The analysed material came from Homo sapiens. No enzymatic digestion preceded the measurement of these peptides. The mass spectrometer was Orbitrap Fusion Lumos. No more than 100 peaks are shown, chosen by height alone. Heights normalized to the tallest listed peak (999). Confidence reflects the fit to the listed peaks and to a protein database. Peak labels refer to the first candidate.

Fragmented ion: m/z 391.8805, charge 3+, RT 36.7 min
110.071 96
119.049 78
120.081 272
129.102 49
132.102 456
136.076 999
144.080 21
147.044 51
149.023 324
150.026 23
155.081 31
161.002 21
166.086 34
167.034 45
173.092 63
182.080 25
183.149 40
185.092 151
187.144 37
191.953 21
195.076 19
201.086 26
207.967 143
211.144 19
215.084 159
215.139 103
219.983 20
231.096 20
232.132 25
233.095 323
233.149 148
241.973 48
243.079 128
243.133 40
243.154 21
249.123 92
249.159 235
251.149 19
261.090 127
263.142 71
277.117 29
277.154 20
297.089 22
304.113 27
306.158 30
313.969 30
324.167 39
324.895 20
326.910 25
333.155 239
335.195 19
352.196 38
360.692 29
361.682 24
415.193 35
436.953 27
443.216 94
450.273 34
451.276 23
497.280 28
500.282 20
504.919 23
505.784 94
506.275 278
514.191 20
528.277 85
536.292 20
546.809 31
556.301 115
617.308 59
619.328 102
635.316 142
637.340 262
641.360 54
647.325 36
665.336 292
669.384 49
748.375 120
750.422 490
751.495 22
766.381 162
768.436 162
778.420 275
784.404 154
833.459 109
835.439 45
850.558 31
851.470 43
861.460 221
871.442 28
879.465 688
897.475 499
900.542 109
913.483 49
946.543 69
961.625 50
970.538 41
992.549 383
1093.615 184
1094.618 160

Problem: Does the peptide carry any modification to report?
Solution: No.

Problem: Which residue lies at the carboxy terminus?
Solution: L/I = leucine or isoleucine.

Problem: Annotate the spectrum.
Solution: 132.102: y_1 +L; 233.149: y_2 +T; 768.436: y_6; 897.475: y_7 +E; 505.784: y_8^2 +I; 277.154: b_2 +YI; 215.139: y_2-H2O; 352.196: y_3-H2O; 750.422: y_6-H2O; 879.465: y_7-H2O; 992.549: y_8-H2O; 249.159: a_2; 243.133: int IE; 251.149: int LH; 415.193: int EER; 528.277: int IEER; 536.292: int ERLH; 110.071: immonium H; 136.076: immonium Y

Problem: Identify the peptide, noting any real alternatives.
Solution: YIEERLHTL (0.99)

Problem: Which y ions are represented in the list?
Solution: y1, y2, y6, y7 and y8.

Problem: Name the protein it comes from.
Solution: Structural maintenance of chromosomes protein 3 (SMC3, Q9UQE7), residues 195 to 203.

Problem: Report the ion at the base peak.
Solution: m/z 136.076: immonium Y, the immonium ion of tyrosine.

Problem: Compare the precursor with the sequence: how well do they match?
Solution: The theoretical value, m/z 391.8803, yields a relative error of +0.6 ppm.